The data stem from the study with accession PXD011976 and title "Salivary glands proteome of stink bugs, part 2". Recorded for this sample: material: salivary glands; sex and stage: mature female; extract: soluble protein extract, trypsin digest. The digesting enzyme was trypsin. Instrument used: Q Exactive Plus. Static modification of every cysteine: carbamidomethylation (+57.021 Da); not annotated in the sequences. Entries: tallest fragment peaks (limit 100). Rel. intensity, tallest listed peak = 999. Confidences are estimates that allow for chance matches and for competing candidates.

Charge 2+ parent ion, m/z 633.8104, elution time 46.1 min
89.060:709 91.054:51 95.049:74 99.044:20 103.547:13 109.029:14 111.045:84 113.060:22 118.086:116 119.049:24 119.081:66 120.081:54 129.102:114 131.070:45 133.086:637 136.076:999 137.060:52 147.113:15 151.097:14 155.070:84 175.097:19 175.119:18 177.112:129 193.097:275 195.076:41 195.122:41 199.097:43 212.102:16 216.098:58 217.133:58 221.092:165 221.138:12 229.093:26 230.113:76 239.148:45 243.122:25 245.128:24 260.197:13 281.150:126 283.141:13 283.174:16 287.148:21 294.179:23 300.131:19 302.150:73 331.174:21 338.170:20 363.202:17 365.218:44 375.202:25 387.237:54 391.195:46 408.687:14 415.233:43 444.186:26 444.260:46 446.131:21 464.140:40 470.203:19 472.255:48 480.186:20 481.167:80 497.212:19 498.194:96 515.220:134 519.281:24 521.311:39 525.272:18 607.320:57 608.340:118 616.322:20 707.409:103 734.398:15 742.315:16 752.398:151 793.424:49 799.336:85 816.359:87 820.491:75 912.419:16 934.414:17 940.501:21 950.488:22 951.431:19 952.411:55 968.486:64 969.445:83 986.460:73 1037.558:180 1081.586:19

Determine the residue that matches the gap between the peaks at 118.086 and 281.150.
The two peaks differ by 163.064; this matches tyrosine (Y), residue mass 163.063.

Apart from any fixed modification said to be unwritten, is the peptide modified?
No, nothing to report.

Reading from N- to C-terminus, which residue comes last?
The residue is valine (V).

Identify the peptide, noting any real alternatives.
TNNNAPFGLGYV, 0.99

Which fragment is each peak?
118.086	y1
120.081	imm(F)
136.076	imm(Y)
216.098	b2
281.150	y2
283.141	NAP internal
300.131	NNA internal
302.150	a3
338.170	y3
375.202	FGLG internal
391.195	GLGY internal
415.233	PFGL internal
444.186	b4
472.255	PFGLG internal
497.212	b5-H2O
498.194	b5-NH3
515.220	b5
742.315	b7-NH3
752.398	y7
799.336	b8-NH3
816.359	b8
912.419	b9-NH3
969.445	b10-NH3
986.460	b10
Further peaks fit a co-eluting peptide: KVPGGALEESLLVSGVAFK (3+), giving y1 147.113, y2 294.179, y3 365.218, y5 521.311, y6 608.340, y7 707.409, y8 820.491, b11 1081.586